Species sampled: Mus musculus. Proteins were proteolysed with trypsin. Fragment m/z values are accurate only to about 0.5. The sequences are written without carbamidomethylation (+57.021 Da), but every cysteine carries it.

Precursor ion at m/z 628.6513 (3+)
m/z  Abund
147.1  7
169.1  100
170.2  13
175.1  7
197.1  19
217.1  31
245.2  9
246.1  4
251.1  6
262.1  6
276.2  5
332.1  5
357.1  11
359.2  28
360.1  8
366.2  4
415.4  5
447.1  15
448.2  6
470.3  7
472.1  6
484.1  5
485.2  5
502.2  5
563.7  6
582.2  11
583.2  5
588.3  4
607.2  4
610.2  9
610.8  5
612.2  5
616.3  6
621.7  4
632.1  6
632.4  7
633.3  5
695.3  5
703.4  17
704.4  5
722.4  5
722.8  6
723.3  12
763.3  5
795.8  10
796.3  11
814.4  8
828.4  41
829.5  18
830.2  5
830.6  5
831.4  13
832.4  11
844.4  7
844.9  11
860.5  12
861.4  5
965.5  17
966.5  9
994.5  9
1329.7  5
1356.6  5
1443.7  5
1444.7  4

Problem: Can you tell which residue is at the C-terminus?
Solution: K (lysine).

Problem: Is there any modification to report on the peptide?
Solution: No modifications to list.

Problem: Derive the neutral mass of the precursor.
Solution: First m/z − 1.00728, then × 3: 1882.932 Da.

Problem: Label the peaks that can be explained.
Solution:
- 147.1: y1
- 262.1: y2
- 359.2: y3
- 472.1: y4
- 632.4: y5
- 366.2: y6^2
- 828.4: y7
- 965.5: y8
- 1356.6: y11
- 1443.7: y12
- 722.4: y12^2
- 796.3: y13^2
- 844.9: y14^2
- 197.1: b2
- 763.3: b13^2
- 245.2: y2-NH3
- 447.1: y11-H2O^3
- 276.2: b3-H2O
- 860.5: b15-H2O^2
- 169.1: a2
- 360.1: y3 isotope
- 829.5: y7 isotope
- 966.5: y8 isotope
- 1444.7: y12 isotope

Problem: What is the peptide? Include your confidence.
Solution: PVPFSDYIHPVCLPDK (secure)

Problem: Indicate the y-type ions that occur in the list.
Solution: y1, y2, y3, y4, y5, y6, y7, y8, y11, y12, y13 and y14.